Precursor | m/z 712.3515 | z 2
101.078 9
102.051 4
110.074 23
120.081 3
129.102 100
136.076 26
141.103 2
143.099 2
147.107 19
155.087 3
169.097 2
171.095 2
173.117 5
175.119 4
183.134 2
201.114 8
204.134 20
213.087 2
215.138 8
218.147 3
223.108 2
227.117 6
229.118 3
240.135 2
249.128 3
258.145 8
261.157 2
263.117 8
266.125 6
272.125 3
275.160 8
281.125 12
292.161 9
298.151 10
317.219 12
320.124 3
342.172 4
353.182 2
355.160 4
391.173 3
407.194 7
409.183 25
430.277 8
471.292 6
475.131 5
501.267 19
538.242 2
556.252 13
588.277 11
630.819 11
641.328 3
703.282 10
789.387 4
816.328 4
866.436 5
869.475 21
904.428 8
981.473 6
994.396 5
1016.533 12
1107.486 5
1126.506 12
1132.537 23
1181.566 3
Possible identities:
- YKDLDEDDILGK - 0.99
Modifications: none
Elemental formula: C62H98N14O24
Calculated mass: 1422.6878 Da
Error: +0.4 ppm
Bonds covered: 7 of 11
Protein match: Tropomodulin 3 (TMOD3, A0A8V0ZT40)
Identified fragments: [(129.102, "y1-18"), (136.076, "immonium Y"), (204.134, "y2"), (292.161, "b2"), (317.219, "y3"), (407.194, "b3"), (475.131, "DEDD internal"), (630.819, "y11^2"), (904.428, "y8"), (994.396, "b8"), (1107.486, "b9"), (1132.537, "y10")]

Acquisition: Sample organism: Gallus gallus. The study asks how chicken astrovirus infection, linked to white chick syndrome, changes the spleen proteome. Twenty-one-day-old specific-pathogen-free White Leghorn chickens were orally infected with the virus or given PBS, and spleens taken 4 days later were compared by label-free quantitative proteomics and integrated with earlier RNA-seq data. Conditions of this sample: strain: specific-pathogen-free White Leghorn; material: spleen; time: 4 days post-infection. Protease for the digest: trypsin. Data were collected on Q Exactive.